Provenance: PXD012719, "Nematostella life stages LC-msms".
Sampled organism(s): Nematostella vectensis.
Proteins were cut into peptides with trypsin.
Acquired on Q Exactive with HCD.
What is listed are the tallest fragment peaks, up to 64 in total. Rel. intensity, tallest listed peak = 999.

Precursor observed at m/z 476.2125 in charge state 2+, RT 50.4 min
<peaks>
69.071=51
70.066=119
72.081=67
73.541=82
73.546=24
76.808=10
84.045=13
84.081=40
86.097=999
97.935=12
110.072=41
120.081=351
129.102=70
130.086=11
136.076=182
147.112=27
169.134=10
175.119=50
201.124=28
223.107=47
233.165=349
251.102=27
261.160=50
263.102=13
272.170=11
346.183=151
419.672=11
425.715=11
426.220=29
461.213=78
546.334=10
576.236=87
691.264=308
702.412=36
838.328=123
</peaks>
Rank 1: IFDDDGNR 0.99
Intensity explained: 73%; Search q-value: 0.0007; Protein: EF-hand domain-containing protein (NEMVEDRAFT_v1g131227, A7STK5); Location: 51-58; Observed mass: 950.410 Da; Order not fixed by the main ion series: G6-N7
Fragment annotation: immonium L/I 86.097, immonium F 120.081, y1 175.119, a2 233.165, b2 261.160, int. FD 263.102, y3 346.183, y7++ 419.672, y4 461.213, y5 576.236, y6 691.264, y7 838.328